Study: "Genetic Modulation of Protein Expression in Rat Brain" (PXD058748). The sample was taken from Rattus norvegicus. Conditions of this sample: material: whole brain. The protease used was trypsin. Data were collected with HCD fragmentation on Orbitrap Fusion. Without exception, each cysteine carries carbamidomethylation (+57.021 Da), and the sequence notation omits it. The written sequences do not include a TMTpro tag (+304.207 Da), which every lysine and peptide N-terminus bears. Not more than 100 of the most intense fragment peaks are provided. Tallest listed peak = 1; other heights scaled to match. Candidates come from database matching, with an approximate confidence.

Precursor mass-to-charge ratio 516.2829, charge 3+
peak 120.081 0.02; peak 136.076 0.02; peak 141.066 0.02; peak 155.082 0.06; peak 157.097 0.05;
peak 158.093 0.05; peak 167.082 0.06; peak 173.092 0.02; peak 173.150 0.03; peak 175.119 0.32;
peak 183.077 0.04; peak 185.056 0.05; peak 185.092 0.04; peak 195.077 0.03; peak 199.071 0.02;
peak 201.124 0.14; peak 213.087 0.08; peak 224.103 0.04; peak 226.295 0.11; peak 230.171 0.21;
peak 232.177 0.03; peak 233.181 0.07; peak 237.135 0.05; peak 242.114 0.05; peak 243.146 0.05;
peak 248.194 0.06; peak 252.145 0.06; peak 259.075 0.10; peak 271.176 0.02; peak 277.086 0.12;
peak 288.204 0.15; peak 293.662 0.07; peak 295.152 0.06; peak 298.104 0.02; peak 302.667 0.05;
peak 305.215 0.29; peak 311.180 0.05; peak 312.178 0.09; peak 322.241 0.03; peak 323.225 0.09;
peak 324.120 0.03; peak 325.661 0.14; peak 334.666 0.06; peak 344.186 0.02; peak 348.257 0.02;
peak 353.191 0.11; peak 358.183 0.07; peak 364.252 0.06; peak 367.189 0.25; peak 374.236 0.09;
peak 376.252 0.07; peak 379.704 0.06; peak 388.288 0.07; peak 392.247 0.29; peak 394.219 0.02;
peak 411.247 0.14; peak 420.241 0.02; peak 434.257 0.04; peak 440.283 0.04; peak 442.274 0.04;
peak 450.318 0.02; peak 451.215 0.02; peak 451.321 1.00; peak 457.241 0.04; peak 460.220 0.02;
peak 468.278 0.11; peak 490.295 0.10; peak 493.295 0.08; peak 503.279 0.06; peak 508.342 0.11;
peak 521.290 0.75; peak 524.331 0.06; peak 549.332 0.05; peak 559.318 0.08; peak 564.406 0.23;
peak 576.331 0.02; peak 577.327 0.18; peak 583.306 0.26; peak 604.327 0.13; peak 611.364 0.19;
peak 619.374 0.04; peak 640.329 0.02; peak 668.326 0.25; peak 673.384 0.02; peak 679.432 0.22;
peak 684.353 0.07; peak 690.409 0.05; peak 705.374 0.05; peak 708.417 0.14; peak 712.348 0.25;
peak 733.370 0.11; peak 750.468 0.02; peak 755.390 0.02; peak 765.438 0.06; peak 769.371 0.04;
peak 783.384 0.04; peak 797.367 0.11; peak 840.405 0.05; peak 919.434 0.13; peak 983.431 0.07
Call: SEM(+15.99)EADIK (near certain)
Chemical formula: C53[13C]14H113N11[15N]4O23S; Calculated monoisotopic mass: 1545.8206 Da; Mass error: +4.1 ppm; Share of listed intensity explained: 39%; Source protein: Protein associated with LIN7 2, MAGUK p55 family member (Pals2, B5DFE0)
What each peak is: 451.321 -> y1, 521.290 -> b2, 392.247 -> b1, 305.215 -> whole tag, 668.326 -> b3, 564.406 -> y2, 679.432 -> y3, 604.327 -> b3-CH4SO, 919.434 -> b6-CH4SO, 797.367 -> b4, 733.370 -> b4-CH4SO, 493.295 -> a2, 983.431 -> b6, 503.279 -> b2-H2O, 364.252 -> a1, 769.371 -> a4, 640.329 -> a3, 750.468 -> y4